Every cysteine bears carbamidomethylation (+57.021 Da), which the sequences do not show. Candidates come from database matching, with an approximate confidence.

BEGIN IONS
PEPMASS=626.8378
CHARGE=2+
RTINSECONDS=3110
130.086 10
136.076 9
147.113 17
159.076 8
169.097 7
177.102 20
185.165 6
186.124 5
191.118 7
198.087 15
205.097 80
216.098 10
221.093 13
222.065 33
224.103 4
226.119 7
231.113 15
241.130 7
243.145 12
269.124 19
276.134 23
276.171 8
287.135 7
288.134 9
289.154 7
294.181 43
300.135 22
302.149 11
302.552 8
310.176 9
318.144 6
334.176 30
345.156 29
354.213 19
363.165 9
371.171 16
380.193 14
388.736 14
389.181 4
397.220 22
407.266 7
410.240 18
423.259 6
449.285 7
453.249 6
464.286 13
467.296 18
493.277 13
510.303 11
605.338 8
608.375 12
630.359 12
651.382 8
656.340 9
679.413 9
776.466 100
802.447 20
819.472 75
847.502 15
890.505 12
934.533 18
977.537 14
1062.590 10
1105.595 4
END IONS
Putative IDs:
1) FGASAPAGK(+43.01)IYK [likely]
Precursor neutral mass: 1251.661 Da
Matched peaks: 130.086 (y1-NH3) | 136.076 (imm. Y) | 147.113 (y1) | 177.102 (a2) | 198.087 (int. GAS-H2O) | 205.097 (b2) | 216.098 (int. GAS) | 226.119 (int. PAG) | 276.134 (b3) | 287.135 (int. GASA) | 310.176 (y2) | 345.156 (b4-H2O) | 363.165 (b4) | 397.220 (int. PAGK(+43.01)) | 410.240 (y7^2) | 423.259 (y3) | 510.303 (int. PAGK(+43.01)I) | 651.382 (y5) | 802.447 (y7-NH3) | 819.472 (y7) | 890.505 (y8) | 977.537 (y9) | 1105.595 (y11)

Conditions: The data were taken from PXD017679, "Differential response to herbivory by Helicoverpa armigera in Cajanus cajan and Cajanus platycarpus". Species sampled: Cajanus cajan. Sample conditions: material: leaf. Digestion of the proteins employed trypsin. What were the spectra measured on? Q Exactive HF.